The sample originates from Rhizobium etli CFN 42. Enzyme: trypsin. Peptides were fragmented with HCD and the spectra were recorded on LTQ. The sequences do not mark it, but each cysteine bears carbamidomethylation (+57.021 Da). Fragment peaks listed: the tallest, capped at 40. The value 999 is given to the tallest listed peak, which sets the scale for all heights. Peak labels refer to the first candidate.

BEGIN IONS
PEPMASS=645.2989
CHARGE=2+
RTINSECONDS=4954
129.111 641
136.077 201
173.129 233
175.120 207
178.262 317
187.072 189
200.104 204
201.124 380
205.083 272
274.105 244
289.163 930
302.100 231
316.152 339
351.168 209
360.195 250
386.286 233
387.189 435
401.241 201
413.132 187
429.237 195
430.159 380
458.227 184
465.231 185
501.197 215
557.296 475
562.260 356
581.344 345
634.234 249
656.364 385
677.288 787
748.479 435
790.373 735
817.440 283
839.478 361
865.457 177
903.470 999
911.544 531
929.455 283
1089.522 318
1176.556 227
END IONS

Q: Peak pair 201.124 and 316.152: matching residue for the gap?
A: A gap of 115.028 fits aspartate (D), residue mass 115.027.

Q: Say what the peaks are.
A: y2+ +AD = 205.08 | y6+ = 634.23 | b2+ +VT = 201.12 | b3+ +D = 316.15 | b4+ +I = 429.24 | b5+ +Q = 557.30 | b6+ +V = 656.36 | y2-H2O+ = 187.07 | y3-H2O+ = 302.10 | a2+ = 173.13 | a4+ = 401.24 | internal AQDD = 430.16 | internal TDIQ = 458.23

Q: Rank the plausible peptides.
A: VTDIQVAQDDAD
Assignment confidence: 99%